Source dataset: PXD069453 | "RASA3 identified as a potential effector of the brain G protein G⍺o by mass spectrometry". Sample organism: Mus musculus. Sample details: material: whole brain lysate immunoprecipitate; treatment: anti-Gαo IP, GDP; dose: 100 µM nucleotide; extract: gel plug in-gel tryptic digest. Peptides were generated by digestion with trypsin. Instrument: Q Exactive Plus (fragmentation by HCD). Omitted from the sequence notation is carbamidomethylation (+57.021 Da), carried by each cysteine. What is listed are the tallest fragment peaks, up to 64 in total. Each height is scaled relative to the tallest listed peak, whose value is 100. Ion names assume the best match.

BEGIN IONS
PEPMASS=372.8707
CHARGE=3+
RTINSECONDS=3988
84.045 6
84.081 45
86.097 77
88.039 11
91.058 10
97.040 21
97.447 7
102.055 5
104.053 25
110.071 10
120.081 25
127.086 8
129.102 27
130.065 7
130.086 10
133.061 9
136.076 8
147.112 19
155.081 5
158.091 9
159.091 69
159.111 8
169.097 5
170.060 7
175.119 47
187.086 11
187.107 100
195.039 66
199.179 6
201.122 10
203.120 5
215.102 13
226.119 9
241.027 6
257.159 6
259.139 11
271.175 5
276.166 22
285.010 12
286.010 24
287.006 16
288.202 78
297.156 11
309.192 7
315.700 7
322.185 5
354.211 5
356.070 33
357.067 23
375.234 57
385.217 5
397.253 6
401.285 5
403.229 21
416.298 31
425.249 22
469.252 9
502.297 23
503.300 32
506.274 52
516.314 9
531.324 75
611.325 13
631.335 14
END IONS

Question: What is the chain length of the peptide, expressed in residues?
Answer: Residues: 10.

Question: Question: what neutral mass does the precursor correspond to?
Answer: Multiplying (m/z − 1.00728) by 3 gives a neutral mass of 1115.590 Da.

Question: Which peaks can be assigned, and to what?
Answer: 175.119 [y1], 276.166 [y2], 375.234 [y3], 506.274 [y4], 257.159 [b3], 354.211 [b4], 425.249 [b5], 611.325 [b6], 158.091 [y1-17], 259.139 [y2-17], 120.081 [b3-18^2], 169.097 [b4-17^2], 397.253 [a5], 226.119 [AGP internal], 297.156 [AGPA internal], 84.081 [imm(K-17)], 104.053 [imm(M)], 159.091 [imm(W)]

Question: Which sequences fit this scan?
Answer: KAGPAWMVTR - secure, 99%